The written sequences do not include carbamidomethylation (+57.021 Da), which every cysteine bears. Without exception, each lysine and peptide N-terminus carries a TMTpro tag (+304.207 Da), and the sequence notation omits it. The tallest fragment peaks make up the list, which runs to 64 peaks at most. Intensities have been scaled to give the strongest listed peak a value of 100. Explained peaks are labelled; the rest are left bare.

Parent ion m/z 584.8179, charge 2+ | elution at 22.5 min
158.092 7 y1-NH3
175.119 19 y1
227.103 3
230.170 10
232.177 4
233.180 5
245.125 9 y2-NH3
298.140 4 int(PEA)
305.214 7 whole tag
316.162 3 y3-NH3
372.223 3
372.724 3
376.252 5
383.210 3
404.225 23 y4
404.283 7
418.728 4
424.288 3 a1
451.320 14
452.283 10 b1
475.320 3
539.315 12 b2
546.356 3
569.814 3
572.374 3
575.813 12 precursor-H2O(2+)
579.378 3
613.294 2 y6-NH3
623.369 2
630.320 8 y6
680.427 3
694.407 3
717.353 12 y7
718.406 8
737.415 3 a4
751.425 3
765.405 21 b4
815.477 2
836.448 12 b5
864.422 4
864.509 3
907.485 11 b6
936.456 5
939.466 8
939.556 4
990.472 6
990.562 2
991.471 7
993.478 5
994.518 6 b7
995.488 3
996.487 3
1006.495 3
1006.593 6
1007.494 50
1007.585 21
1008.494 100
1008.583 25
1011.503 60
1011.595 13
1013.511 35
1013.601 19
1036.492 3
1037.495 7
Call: FSPEAASR
Conf.: firm, 99%
Other candidates: -
Chemical formula: C45[13C]7H82N12[15N]2O16
Theoretical neutral mass: 1167.6209 Da
Precursor error: +0.3 ppm
Bonds covered: 6 of 7
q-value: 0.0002
Source protein: Suppressor of tumorigenicity 7 protein (St7, Q99M96)
Measured neutral mass: 1167.621 Da
Order not shown by the fragments: P3-E4

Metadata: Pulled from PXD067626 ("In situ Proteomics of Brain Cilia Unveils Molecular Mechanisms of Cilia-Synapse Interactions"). The sample derives from Mus musculus. Recorded for this sample: extract: streptavidin-enriched biotinylated proteins; fraction: fraction 5. Proteins were subjected to digestion with trypsin. Frag. method: HCD.